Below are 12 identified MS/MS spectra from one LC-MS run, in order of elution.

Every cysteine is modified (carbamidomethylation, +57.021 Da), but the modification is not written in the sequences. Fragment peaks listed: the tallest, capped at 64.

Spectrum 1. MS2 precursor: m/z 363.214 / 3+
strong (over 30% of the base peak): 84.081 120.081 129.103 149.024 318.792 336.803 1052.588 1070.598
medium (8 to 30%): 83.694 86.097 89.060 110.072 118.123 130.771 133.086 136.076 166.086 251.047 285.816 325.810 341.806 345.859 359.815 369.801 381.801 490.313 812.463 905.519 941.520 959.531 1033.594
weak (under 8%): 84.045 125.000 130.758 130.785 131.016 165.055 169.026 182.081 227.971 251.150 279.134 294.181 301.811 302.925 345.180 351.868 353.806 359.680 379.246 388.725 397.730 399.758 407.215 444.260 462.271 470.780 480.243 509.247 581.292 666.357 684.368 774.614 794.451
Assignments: 84.045 E-H2O immonium | 84.081 K-NH3 immonium | 86.097 L/I immonium | 110.072 H immonium | 120.081 F immonium | 129.103 b2^2+ | 166.086 y1 | 294.181 y2 | 359.680 y6^2+ | 379.246 internal-KIH | 388.725 b7-H2O^2+ | 397.730 b7^2+ | 407.215 y7-H2O^2+ | 480.243 y4 | 490.313 b4-NH3 | 581.292 y5 | 794.451 b7 | 905.519 b8-NH3 | 941.520 y8-H2O | 959.531 y8
Putative peptide: KKIHTGEKF
Assignment confidence: firm, 99%
Explained intensity: 41%

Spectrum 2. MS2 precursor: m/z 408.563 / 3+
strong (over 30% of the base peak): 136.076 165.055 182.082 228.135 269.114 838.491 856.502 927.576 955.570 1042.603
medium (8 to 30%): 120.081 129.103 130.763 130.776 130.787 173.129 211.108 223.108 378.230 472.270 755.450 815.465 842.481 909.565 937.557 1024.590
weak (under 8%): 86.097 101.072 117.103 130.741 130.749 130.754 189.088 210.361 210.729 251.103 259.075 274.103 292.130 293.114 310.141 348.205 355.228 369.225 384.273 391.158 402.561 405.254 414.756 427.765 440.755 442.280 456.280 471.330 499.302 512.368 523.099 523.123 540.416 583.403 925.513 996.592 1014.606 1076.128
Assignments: 136.076 Y immonium | 182.082 y1 | 251.103 y2-H2O | 269.114 y2 | 274.103 internal-GDT | 369.225 b7-H2O^2+ | 378.230 b7^2+ | 384.273 b3 | 402.561 precursor-H2O^3+ | 512.368 b4 | 583.403 b5 | 755.450 b7 | 838.491 b8-H2O | 856.502 b8 | 927.576 a9 | 937.557 b9-H2O | 955.570 b9 | 1014.606 a10 | 1024.590 b10-H2O | 1042.603 b10
Putative peptide: RKVKAGDTVSY
Assignment confidence: firm, 99%
Explained intensity: 62%

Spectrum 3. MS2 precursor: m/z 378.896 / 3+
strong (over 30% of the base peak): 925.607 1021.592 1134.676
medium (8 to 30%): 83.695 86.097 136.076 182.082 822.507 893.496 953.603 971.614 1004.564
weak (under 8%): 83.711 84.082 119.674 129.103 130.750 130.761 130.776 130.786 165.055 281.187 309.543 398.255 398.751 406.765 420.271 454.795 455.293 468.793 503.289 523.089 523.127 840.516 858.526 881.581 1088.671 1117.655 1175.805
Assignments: 84.082 K-NH3 immonium | 86.097 L/I immonium | 136.076 Y immonium | 182.082 y1 | 468.793 b8-NH3^2+ | 822.507 b7-H2O | 840.516 b7 | 893.496 y7 | 925.607 a8 | 953.603 b8 | 1004.564 y8-NH3 | 1021.592 y8 | 1134.676 precursor
Putative peptide: LKRQGRTLY
Assignment confidence: firm, 99%
Explained intensity: 76%

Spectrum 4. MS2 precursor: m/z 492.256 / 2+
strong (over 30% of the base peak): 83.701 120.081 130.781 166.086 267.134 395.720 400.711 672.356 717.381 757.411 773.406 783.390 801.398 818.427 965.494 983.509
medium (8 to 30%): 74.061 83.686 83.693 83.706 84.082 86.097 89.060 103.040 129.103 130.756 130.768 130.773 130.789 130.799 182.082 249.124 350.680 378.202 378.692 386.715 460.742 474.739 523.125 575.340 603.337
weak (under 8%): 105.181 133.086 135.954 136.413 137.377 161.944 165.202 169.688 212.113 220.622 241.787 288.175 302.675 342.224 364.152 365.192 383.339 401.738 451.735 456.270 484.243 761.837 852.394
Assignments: 74.061 T immonium | 84.082 K-NH3 immonium | 120.081 F immonium | 166.086 y1 | 249.124 y2-H2O | 267.134 y2 | 342.224 b3 | 350.680 b7-NH3^2+ | 364.152 y3-NH3 | 400.711 b8-H2O^2+ | 456.270 b5 | 575.340 a6 | 603.337 b6 | 717.381 b7 | 801.398 b8-NH3 | 818.427 b8 | 983.509 precursor
Putative peptide: GKRGGFNTF
Assignment confidence: firm, 99%
Explained intensity: 47%

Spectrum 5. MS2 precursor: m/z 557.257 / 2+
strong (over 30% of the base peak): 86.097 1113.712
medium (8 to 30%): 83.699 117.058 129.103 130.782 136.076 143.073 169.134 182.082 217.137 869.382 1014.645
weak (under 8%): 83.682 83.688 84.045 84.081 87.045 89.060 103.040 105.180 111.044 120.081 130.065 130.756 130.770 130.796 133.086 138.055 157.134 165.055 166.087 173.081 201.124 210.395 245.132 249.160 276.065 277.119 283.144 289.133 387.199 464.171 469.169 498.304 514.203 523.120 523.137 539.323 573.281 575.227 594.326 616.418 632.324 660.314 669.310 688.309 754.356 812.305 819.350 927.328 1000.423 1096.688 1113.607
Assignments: 84.081 K-NH3 immonium | 86.097 L/I immonium | 136.076 Y immonium | 182.082 y1 | 217.137 a2 | 245.132 b2 | 594.326 y5 | 754.356 y6 | 819.350 b7 | 869.382 y7 | 1000.423 y8
Putative peptide: IMDCKGNLY
Assignment confidence: firm, 99%
Explained intensity: 31%

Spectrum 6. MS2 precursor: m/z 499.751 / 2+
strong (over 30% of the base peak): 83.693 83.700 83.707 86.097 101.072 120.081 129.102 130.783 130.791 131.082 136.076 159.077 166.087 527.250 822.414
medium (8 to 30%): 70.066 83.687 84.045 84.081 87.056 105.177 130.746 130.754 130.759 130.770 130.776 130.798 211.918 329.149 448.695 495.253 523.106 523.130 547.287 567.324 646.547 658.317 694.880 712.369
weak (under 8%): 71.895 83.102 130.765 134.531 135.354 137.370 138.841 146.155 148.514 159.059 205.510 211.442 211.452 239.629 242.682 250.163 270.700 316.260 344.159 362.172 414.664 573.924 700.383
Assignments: 70.066 P immonium | 84.045 Q-NH3 immonium | 84.081 K-NH3 immonium | 101.072 Q immonium | 120.081 F immonium | 131.082 a2 | 136.076 Y immonium | 159.077 b2 | 166.087 y1 | 329.149 y2 | 344.159 b4 | 362.172 internal-PTY | 527.250 y4 | 712.369 y6 | 822.414 y7-H2O
Putative peptide: SAQGKPTYF
Assignment confidence: firm, 99%
Explained intensity: 49%

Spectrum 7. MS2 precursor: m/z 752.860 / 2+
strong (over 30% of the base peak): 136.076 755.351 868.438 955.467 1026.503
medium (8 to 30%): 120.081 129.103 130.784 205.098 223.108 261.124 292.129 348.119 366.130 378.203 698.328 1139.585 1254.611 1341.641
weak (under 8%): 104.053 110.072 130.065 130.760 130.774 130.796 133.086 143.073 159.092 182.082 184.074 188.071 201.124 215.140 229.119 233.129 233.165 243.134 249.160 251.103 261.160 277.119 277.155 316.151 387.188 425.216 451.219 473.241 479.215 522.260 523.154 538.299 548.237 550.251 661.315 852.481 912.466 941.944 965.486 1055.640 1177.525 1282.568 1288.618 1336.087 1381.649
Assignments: 136.076 Y immonium | 182.082 y1 | 201.124 internal-SL | 223.108 a2 | 229.119 internal-DL | 251.103 b2 | 316.151 internal-SDL | 348.119 b3-H2O | 366.130 b3 | 387.188 internal-SDLA | 425.216 y3 | 451.219 a4 | 479.215 b4 | 522.260 a5 | 538.299 y4 | 550.251 b5 | 698.328 y5 | 755.351 y6 | 868.438 y7 | 955.467 y8 | 1026.503 y9 | 1139.585 y10 | 1254.611 y11 | 1341.641 y12
Putative peptide: YSDLASLGCISRY
Assignment confidence: firm, 99%
Explained intensity: 68%

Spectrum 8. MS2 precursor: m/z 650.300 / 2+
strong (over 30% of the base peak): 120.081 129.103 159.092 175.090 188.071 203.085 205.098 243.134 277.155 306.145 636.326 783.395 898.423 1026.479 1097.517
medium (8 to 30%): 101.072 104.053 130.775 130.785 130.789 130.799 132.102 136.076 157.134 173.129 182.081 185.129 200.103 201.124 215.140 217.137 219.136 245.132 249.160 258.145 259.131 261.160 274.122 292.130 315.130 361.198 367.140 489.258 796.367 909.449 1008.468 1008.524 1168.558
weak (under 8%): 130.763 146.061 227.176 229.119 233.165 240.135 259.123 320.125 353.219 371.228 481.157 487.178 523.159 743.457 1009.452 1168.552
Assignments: 101.072 Q immonium | 104.053 M immonium | 120.081 F immonium | 159.092 W immonium | 175.090 a2 | 200.103 internal-AQ | 203.085 b2 | 205.098 y1 | 274.122 b3 | 315.130 internal-AQD | 361.198 y2 | 489.258 y3 | 636.326 y4 | 783.395 y5 | 898.423 y6 | 1008.468 y7-H2O | 1009.452 y7-NH3 | 1026.479 y7 | 1097.517 y8 | 1168.552 y9
Putative peptide: MAAQDFFQRW
Assignment confidence: firm, 99%
Explained intensity: 50%

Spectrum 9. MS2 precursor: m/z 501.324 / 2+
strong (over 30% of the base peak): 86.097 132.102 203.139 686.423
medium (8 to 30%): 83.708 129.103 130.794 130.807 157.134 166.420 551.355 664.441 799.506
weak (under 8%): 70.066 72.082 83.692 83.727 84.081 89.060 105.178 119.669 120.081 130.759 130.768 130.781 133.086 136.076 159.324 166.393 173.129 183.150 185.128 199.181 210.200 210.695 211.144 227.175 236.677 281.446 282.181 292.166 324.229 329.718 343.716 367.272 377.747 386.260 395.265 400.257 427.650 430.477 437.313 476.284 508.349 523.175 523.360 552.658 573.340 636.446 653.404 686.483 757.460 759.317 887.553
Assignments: 70.066 P immonium | 84.081 K-NH3 immonium | 86.097 L/I immonium | 132.102 y1 | 136.076 Y immonium | 157.134 a2 | 183.150 internal-PL-CO | 185.128 b2 | 203.139 y2 | 211.144 internal-PL | 282.181 b3 | 292.166 internal-KY | 343.716 b6^2+ | 367.272 a4 | 395.265 b4 | 400.257 b7^2+ | 476.284 internal-KYLA | 523.360 b5 | 686.423 b6 | 799.506 b7
Putative peptide: LAPLKYLAL
Assignment confidence: good, 95%
Explained intensity: 57%

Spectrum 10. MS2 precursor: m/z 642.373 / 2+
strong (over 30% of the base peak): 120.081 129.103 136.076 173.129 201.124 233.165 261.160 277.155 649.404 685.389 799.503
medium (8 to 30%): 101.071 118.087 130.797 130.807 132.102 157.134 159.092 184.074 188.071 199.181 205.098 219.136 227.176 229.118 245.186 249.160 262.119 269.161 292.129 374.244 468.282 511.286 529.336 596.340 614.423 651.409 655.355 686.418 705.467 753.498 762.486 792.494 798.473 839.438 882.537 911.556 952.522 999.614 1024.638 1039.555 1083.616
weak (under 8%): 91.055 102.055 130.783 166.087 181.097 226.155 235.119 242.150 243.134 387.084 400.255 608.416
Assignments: 101.071 Q immonium | 132.102 y1 | 136.076 Y immonium | 173.129 a2 | 201.124 b2 | 227.176 y2-H2O | 245.186 y2 | 511.286 b9-H2O^2+ | 608.416 y5 | 705.467 y6 | 792.494 y7 | 1039.555 b9 | 1083.616 y9
Putative peptide: SLYQSPHLLLL
Assignment confidence: firm, 99%
Explained intensity: 29%

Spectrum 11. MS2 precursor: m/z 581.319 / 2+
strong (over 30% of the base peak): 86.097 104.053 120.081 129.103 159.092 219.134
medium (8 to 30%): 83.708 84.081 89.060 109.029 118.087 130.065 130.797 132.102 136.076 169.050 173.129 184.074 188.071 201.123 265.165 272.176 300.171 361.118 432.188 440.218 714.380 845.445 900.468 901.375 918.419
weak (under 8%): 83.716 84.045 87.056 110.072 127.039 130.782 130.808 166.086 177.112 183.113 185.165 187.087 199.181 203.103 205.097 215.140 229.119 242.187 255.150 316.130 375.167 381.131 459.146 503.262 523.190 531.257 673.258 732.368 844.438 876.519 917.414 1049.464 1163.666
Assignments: 86.097 L/I immonium | 87.056 N immonium | 118.087 y1 | 136.076 Y immonium | 159.092 W immonium | 201.123 y2-H2O | 219.134 y2 | 272.176 a2 | 300.171 b2 | 375.167 internal-PYN | 432.188 internal-PYNG | 531.257 internal-PYNGV | 732.368 y7-NH3 | 844.438 b7 | 845.445 y8-NH3
Putative peptide: WLLPYNGVTV
Assignment confidence: good, 90%
Explained intensity: 36%

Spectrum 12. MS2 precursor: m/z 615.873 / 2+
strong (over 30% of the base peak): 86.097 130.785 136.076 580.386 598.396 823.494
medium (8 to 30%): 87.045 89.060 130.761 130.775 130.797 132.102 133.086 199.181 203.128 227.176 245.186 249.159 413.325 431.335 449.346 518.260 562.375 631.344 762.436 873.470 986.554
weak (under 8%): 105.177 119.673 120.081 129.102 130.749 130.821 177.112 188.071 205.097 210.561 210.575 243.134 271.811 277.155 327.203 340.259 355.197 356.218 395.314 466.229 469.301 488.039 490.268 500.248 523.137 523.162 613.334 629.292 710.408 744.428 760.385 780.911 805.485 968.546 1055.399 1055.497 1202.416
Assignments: 86.097 L/I immonium | 132.102 y1 | 136.076 Y immonium | 199.181 a2 | 227.176 b2 | 243.134 internal-LE | 245.186 y2 | 249.159 internal-LY-CO | 277.155 internal-LY | 340.259 b3 | 355.197 internal-PGSL | 356.218 internal-LLE | 469.301 b4 | 518.260 internal-PGSLY | 631.344 internal-PGSLYI | 710.408 b7 | 744.428 y7-H2O | 762.436 y7 | 805.485 b8-H2O | 823.494 b8 | 873.470 y8-H2O | 968.546 b9-H2O | 986.554 b9
Putative peptide: LLLEPGSLYIL
Assignment confidence: firm, 99%
Explained intensity: 50%

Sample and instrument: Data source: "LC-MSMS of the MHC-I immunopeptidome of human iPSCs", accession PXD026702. The analysed material came from Homo sapiens. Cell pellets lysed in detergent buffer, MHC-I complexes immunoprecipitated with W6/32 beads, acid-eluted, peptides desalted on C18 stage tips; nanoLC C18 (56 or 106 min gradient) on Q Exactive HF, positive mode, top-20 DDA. Enzyme: none (no digestion step). Instrument used: Q Exactive HF.